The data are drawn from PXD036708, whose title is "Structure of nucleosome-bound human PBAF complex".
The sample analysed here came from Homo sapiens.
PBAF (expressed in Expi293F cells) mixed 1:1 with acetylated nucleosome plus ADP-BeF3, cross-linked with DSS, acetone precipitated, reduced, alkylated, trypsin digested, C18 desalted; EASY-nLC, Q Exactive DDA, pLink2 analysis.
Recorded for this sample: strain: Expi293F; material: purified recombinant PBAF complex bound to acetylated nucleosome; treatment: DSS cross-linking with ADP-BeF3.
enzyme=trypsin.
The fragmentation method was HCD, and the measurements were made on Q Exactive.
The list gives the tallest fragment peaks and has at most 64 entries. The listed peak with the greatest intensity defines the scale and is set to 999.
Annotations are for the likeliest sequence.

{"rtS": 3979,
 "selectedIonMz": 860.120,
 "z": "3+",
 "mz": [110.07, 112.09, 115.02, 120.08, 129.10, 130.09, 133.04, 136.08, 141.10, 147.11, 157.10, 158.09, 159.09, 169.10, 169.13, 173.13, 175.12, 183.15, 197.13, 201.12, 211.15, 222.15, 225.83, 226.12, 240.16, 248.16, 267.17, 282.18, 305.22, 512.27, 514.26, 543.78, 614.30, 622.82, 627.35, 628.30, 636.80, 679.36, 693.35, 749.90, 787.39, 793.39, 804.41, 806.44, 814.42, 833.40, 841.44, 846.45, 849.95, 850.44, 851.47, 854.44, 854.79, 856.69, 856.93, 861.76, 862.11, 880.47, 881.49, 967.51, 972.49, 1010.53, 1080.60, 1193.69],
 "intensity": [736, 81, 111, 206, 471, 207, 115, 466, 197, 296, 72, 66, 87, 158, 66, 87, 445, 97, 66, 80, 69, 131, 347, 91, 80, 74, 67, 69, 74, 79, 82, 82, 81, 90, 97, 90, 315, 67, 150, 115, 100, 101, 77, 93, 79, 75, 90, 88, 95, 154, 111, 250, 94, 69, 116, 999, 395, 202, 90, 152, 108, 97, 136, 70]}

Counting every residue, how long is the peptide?
It has 22 residues.

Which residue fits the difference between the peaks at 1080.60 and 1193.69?
Measured gap 113.09 versus residue mass 113.08: a match to leucine or isoleucine (L/I).

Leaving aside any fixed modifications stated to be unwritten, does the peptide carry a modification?
Yes, the peptide has carbamidomethylation on C6 and carbamidomethylation on K7.

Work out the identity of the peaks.
147.11 y1 +K | 248.16 y2 +T | 512.27 y4 +YT | 880.47 y8 | 967.51 y9 +S | 1080.60 y10 +L | 1193.69 y11 +L | 514.26 b4 | 627.35 b5 +L | 787.39 b6 +C(cam) | 972.49 b7 +K(cam) | 543.78 b8(2+) +N | 636.80 b10(2+) +GE | 693.35 b11(2+) +I | 749.90 b12(2+) +L | 806.44 b13(2+) +L | 849.95 b14(2+) +S | 129.10 y1-H2O | 130.09 y1-NH3 | 628.30 b10-NH3(2+) | 841.44 b14-NH3(2+) | 854.44 parent-NH3(3+) | 282.18 internal-PAL | 112.09 imm R-NH3 | 133.04 imm C(cam) | 136.08 imm Y

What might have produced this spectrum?
IRDELC(cam)K(cam)NGEILLSPALSYTTK - probable, 85%; else IRDELC(cam)KNGE(cam)ILLSPALSYTTK - outside chance, 5%
These differ only in where the modification sits.

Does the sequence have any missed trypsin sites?
1, C-terminal to R2.

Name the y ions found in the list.
y1, y2, y4, y8, y9, y10 and y11.

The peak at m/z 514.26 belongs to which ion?
Ion b4 is the peak at m/z 514.26: the first 4 residues (IRDE), charge 1+.